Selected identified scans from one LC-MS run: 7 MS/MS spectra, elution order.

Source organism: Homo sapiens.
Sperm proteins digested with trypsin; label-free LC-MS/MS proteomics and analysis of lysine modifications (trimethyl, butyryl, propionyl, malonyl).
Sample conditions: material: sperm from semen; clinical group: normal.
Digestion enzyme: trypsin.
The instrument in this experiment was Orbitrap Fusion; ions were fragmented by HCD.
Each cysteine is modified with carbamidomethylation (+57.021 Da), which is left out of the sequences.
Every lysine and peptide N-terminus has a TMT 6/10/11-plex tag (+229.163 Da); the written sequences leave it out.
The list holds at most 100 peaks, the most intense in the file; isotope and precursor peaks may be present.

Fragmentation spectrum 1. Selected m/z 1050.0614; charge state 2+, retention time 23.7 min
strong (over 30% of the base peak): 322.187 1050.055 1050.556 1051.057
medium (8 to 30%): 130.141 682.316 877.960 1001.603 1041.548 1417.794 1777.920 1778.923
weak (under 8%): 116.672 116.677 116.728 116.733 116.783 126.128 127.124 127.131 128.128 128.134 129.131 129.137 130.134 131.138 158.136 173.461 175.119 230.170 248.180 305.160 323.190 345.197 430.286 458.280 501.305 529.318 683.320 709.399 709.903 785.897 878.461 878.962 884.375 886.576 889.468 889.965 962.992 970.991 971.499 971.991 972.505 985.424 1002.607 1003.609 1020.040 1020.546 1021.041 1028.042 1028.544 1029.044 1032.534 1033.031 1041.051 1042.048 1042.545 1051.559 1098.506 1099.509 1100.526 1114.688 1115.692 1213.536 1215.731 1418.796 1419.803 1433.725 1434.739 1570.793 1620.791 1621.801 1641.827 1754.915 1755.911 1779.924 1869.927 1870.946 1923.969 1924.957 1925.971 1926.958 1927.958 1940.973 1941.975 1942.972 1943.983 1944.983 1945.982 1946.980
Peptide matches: {"DLAKDITSDTSGDFR": "secure, 99%"}
Chemical formula: C84[13C]8H149N21[15N]2O32 | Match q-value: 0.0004 | Organism: Homo sapiens
Matched peaks:
175.119,y1
322.187,y2
682.316,y6
884.375,y8
985.424,y9
1098.506,y10
1213.536,y11
1570.793,y12
785.897,y12++
1641.827,y13
1754.915,y14
877.960,y14++
345.197,b1
458.280,b2
529.318,b3
886.576,b4
1001.603,b5
1114.688,b6
1215.731,b7
1417.794,b9
709.399,b9++
1777.920,b13
889.468,b13++
962.992,b14++
305.160,y2-NH3
430.286,a2
1041.051,precursor-H2O++
1050.055,precursor++
230.170,intact tag
126.128,tag reporter
127.124,tag reporter
127.131,tag reporter
128.128,tag reporter
128.134,tag reporter
129.131,tag reporter
129.137,tag reporter
130.134,tag reporter
130.141,tag reporter
131.138,tag reporter
323.190,y2 isotope
683.320,y6 isotope
709.903,b9++ isotope
878.461,y14++ isotope
878.962,y14++ 2nd isotope
889.965,b13++ isotope
1002.607,b5 isotope
1003.609,b5 2nd isotope
1041.548,precursor-H2O++ isotope
1042.048,precursor-H2O++ 2nd isotope
1042.545,precursor-H2O++ 3rd isotope
1050.556,precursor++ isotope
1051.057,precursor++ 2nd isotope
1051.559,precursor++ 3rd isotope
1099.509,y10 isotope
1115.692,b6 isotope
1418.796,b9 isotope
1419.803,b9 2nd isotope
1755.911,y14 isotope
1778.923,b13 isotope
1779.924,b13 2nd isotope

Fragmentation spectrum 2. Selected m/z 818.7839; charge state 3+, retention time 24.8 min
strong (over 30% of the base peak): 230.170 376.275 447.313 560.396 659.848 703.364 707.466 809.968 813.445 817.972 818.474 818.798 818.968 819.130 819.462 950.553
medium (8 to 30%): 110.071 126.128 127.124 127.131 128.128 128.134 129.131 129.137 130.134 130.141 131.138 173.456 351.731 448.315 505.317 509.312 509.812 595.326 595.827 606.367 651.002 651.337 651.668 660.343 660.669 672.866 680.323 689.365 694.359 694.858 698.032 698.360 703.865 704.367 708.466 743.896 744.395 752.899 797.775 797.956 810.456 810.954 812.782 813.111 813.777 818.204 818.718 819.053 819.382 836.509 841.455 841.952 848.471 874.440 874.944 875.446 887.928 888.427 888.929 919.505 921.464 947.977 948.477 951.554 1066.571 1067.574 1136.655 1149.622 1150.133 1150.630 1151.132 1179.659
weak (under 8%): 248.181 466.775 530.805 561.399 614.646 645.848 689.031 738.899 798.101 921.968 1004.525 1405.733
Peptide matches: {"KDTEQEESVNEFLAK": "secure, 99%"}
Chemical formula: C99[13C]12H179N22[15N]3O36 | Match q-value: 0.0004 | Organism: Homo sapiens
Matched peaks:
376.275,y1
447.313,y2
560.396,y3
707.466,y4
836.509,y5
950.553,y6
1136.655,y8
351.731,b2++
466.775,b4++
530.805,b5++
595.326,b6++
659.848,b7++
1405.733,b8
703.364,b8++
752.899,b9++
874.440,b11++
947.977,b12++
1004.525,b13++
694.359,b8-H2O++
743.896,b9-H2O++
812.782,precursor-H2O+++
813.111,precursor-NH3+++
230.170,intact tag
126.128,tag reporter
127.124,tag reporter
127.131,tag reporter
128.128,tag reporter
128.134,tag reporter
129.131,tag reporter
129.137,tag reporter
130.134,tag reporter
130.141,tag reporter
131.138,tag reporter
448.315,y2 isotope
561.399,y3 isotope
595.827,b6++ isotope
694.858,b8-H2O++ isotope
703.865,b8++ isotope
704.367,b8++ 2nd isotope
708.466,y4 isotope
744.395,b9-H2O++ isotope
813.445,precursor-NH3+++ isotope
813.777,precursor-NH3+++ 2nd isotope
874.944,b11++ isotope
875.446,b11++ 2nd isotope
948.477,b12++ isotope
951.554,y6 isotope
Likely co-fragmented peptide: AIMKDPDDHTVCHLLFANQTEK, charge 4, m/z 818.44; its peaks: y2 505.317, y3 606.367, y5 848.471, y6 919.505, y7 1066.571, y8 1179.659

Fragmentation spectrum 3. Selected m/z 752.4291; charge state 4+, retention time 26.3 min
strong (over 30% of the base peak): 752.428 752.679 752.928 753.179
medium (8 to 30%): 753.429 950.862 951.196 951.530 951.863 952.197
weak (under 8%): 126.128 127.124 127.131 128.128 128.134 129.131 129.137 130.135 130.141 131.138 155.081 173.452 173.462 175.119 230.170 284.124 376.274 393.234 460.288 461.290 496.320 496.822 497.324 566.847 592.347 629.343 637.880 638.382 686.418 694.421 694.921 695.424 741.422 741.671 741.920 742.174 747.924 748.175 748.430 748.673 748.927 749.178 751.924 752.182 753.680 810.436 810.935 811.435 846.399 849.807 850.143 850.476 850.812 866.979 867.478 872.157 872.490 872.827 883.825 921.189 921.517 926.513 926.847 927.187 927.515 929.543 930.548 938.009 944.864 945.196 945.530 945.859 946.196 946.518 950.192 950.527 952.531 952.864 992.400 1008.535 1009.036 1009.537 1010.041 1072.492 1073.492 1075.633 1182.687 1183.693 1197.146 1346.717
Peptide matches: {"YAGLKPGELPTCESLKDTIAR": "secure, 99%"}
Chemical formula: C125[13C]12H227N30[15N]3O39S | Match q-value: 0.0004 | Organism: Homo sapiens
Matched peaks:
175.119,y1
460.288,y4
566.847,y8++
810.436,y12++
866.979,y13++
1008.535,y16++
872.157,y20+++
393.234,b1
496.320,b5++
637.880,b8++
694.421,b9++
938.009,b13++
849.807,b17+++
921.189,b19+++
944.864,b20+++
747.924,precursor-H2O++++
748.175,precursor-NH3++++
752.428,precursor++++
155.081,internal-PG
284.124,internal-PGE
230.170,intact tag
126.128,tag reporter
127.124,tag reporter
127.131,tag reporter
128.128,tag reporter
128.134,tag reporter
129.131,tag reporter
129.137,tag reporter
130.135,tag reporter
130.141,tag reporter
131.138,tag reporter
461.290,y4 isotope
496.822,b5++ isotope
497.324,b5++ 2nd isotope
638.382,b8++ isotope
694.921,b9++ isotope
695.424,b9++ 2nd isotope
748.430,precursor-NH3++++ isotope
752.679,precursor++++ isotope
752.928,precursor++++ 2nd isotope
753.179,precursor++++ 3rd isotope
810.935,y12++ isotope
811.435,y12++ 2nd isotope
850.143,b17+++ isotope
850.476,b17+++ 2nd isotope
850.812,b17+++ 3rd isotope
867.478,y13++ isotope
872.490,y20+++ isotope
872.827,y20+++ 2nd isotope
921.517,b19+++ isotope
945.196,b20+++ isotope
945.530,b20+++ 2nd isotope
945.859,b20+++ 3rd isotope
1009.036,y16++ isotope
1009.537,y16++ 2nd isotope
1010.041,y16++ 3rd isotope

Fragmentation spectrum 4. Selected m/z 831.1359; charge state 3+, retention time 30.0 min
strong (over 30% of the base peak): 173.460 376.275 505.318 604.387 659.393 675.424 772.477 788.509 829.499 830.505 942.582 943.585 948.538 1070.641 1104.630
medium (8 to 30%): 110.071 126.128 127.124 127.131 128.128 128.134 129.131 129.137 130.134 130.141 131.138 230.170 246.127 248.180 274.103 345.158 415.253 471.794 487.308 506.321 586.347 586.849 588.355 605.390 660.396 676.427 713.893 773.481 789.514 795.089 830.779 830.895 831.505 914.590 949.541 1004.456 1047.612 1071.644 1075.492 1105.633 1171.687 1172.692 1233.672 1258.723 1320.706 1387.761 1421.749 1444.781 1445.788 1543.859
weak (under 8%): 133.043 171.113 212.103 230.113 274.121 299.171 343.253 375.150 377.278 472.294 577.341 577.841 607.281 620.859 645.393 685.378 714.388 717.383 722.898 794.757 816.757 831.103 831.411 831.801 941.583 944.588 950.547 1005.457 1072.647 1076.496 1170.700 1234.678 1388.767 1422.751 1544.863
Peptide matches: {"LGSTAIGIQTSEGVCLAVEK": "secure, 99%"}
Chemical formula: C102[13C]8H189N25[15N]2O35S | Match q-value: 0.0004 | Organism: Homo sapiens
Matched peaks:
376.275,y1
505.318,y2
604.387,y3
675.424,y4
788.509,y5
948.538,y6
1047.612,y7
1104.630,y8
1233.672,y9
1320.706,y10
1421.749,y11
343.253,b1
487.308,b3
588.355,b4
659.393,b5
772.477,b6
829.499,b7
942.582,b8
1070.641,b9
1171.687,b10
1258.723,b11
1387.761,b12
1444.781,b13
1543.859,b14
914.590,a8
171.113,internal-IG
212.103,internal-QT-H2O
230.113,internal-QT
246.127,internal-CL-CO
274.103,internal-SEG
274.121,internal-CL
299.171,internal-GIQ
345.158,internal-CLA
375.150,internal-TSEG
133.043,immonium C(cam)
230.170,intact tag
126.128,tag reporter
127.124,tag reporter
127.131,tag reporter
128.128,tag reporter
128.134,tag reporter
129.131,tag reporter
129.137,tag reporter
130.134,tag reporter
130.141,tag reporter
131.138,tag reporter
377.278,y1 isotope
506.321,y2 isotope
605.390,y3 isotope
660.396,b5 isotope
676.427,y4 isotope
773.481,b6 isotope
789.514,y5 isotope
830.505,b7 isotope
943.585,b8 isotope
944.588,b8 2nd isotope
949.541,y6 isotope
950.547,y6 2nd isotope
1071.644,b9 isotope
1072.647,b9 2nd isotope
1105.633,y8 isotope
1172.692,b10 isotope
1234.678,y9 isotope
1388.767,b12 isotope
1422.751,y11 isotope
1445.788,b13 isotope
1544.863,b14 isotope

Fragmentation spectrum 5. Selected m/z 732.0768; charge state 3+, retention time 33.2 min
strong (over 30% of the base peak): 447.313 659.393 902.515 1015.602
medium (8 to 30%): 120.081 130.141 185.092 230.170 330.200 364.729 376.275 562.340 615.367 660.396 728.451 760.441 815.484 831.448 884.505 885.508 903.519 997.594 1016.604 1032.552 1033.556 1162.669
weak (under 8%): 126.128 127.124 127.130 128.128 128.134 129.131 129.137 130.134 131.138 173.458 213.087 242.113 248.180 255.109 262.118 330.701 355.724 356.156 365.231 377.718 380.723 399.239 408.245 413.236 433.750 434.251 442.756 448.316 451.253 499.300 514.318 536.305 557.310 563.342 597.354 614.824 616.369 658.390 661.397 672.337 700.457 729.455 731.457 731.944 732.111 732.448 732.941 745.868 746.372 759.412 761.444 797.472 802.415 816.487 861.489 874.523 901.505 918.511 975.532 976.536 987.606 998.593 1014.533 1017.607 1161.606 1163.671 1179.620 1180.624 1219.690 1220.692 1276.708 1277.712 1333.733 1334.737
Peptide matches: {"LGNTISSLFGGGTTPDAK": "secure, 99%"}
Chemical formula: C91[13C]8H162N22[15N]2O31 | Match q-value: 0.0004 | Organism: Homo sapiens
Matched peaks:
376.275,y1
447.313,y2
562.340,y3
659.393,y4
330.200,y4++
760.441,y5
380.723,y5++
861.489,y6
918.511,y7
975.532,y8
1032.552,y9
1179.620,y10
514.318,b3
615.367,b4
728.451,b5
815.484,b6
902.515,b7
1015.602,b8
1162.669,b9
1219.690,b10
1276.708,b11
1333.733,b12
1014.533,y9-H2O
1161.606,y10-H2O
597.354,b4-H2O
797.472,b6-H2O
884.505,b7-H2O
997.594,b8-H2O
700.457,a5
874.523,a7
987.606,a8
185.092,internal-PD-CO
213.087,internal-PD
262.118,internal-FGG
120.081,immonium F
230.170,intact tag
126.128,tag reporter
127.124,tag reporter
127.130,tag reporter
128.128,tag reporter
128.134,tag reporter
129.131,tag reporter
129.137,tag reporter
130.134,tag reporter
130.141,tag reporter
131.138,tag reporter
330.701,y4++ isotope
448.316,y2 isotope
563.342,y3 isotope
616.369,b4 isotope
660.396,y4 isotope
661.397,y4 2nd isotope
729.455,b5 isotope
761.444,y5 isotope
816.487,b6 isotope
885.508,b7-H2O isotope
903.519,b7 isotope
976.536,y8 isotope
998.593,b8-H2O isotope
1016.604,b8 isotope
1017.607,b8 2nd isotope
1033.556,y9 isotope
1163.671,b9 isotope
1180.624,y10 isotope
1220.692,b10 isotope
1277.712,b11 isotope
1334.737,b12 isotope

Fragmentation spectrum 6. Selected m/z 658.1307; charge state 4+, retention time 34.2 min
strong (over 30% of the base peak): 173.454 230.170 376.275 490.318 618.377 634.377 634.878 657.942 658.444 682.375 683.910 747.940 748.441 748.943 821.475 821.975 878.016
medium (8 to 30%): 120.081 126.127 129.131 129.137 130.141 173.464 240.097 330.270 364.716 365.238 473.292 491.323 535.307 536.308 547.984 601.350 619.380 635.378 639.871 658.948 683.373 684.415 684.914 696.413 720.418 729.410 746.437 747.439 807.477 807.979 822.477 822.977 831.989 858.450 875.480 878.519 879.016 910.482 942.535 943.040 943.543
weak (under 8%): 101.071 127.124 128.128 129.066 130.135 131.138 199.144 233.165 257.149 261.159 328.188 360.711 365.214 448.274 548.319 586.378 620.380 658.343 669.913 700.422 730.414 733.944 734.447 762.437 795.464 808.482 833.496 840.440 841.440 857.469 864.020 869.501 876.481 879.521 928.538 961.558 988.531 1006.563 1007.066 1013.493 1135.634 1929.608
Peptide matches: {"FASFIDKVQFLEQQNK": "secure, 99%"}
Chemical formula: C114[13C]12H196N25[15N]3O32 | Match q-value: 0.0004 | Organism: Homo sapiens
Matched peaks:
376.275,y1
490.318,y2
618.377,y3
746.437,y4
875.480,y5
1135.634,y7
448.274,b2
535.307,b3
682.375,b4
795.464,b5
910.482,b6
634.377,b7++
683.910,b8++
747.940,b9++
821.475,b10++
878.016,b11++
942.535,b12++
1006.563,b13++
473.292,y2-NH3
601.350,y3-NH3
729.410,y4-NH3
857.469,y5-H2O
858.450,y5-NH3
869.501,b11-NH3++
233.165,internal-FI-CO
261.159,internal-FI
586.378,internal-IDK
700.422,internal-DKVQ
101.071,immonium Q
120.081,immonium F
230.170,intact tag
126.127,tag reporter
127.124,tag reporter
128.128,tag reporter
129.131,tag reporter
129.137,tag reporter
130.135,tag reporter
130.141,tag reporter
131.138,tag reporter
491.323,y2 isotope
619.380,y3 isotope
620.380,y3 2nd isotope
634.878,b7++ isotope
635.378,b7++ 2nd isotope
683.373,b4 isotope
684.415,b8++ isotope
684.914,b8++ 2nd isotope
730.414,y4-NH3 isotope
747.439,y4 isotope
748.441,b9++ isotope
748.943,b9++ 2nd isotope
821.975,b10++ isotope
822.477,b10++ 2nd isotope
822.977,b10++ 3rd isotope
876.481,y5 isotope
878.519,b11++ isotope
879.016,b11++ 2nd isotope
879.521,b11++ 3rd isotope
943.040,b12++ isotope
943.543,b12++ 2nd isotope
1007.066,b13++ isotope

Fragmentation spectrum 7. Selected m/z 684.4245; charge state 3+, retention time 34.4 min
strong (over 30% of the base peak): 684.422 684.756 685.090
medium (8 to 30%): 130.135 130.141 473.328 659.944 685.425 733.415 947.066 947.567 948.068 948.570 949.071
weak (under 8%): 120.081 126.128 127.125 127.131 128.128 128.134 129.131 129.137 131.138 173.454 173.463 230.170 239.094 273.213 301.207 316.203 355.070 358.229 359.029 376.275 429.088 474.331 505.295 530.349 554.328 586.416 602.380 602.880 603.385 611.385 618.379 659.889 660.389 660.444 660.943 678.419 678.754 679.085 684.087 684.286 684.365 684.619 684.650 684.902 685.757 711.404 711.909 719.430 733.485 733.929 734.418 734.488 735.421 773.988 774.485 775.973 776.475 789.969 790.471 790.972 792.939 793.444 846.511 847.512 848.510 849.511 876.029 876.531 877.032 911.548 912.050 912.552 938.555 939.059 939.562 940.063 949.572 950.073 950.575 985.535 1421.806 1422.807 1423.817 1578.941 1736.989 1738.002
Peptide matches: {"AGFLDLKDFLPK": "secure, 99%"}
Chemical formula: C90[13C]12H162N17[15N]3O23 | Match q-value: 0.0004 | Organism: Homo sapiens
Matched peaks:
376.275,y1
473.328,y2
586.416,y3
733.485,y4
848.510,y5
773.988,y9++
847.512,y10++
876.029,y11++
301.207,b1
358.229,b2
505.295,b3
618.379,b4
733.415,b5
602.380,b7++
659.889,b8++
1578.941,b10
789.969,b10++
273.213,a1
678.419,precursor-H2O+++
684.422,precursor+++
120.081,immonium F
230.170,intact tag
126.128,tag reporter
127.125,tag reporter
127.131,tag reporter
128.128,tag reporter
128.134,tag reporter
129.131,tag reporter
129.137,tag reporter
130.135,tag reporter
130.141,tag reporter
131.138,tag reporter
474.331,y2 isotope
602.880,b7++ isotope
603.385,b7++ 2nd isotope
660.389,b8++ isotope
678.754,precursor-H2O+++ isotope
679.085,precursor-H2O+++ 2nd isotope
684.756,precursor+++ isotope
685.090,precursor+++ 2nd isotope
685.425,precursor+++ 3rd isotope
734.418,b5 isotope
734.488,y4 isotope
735.421,b5 2nd isotope
774.485,y9++ isotope
790.471,b10++ isotope
790.972,b10++ 2nd isotope
849.511,y5 isotope
876.531,y11++ isotope
877.032,y11++ 2nd isotope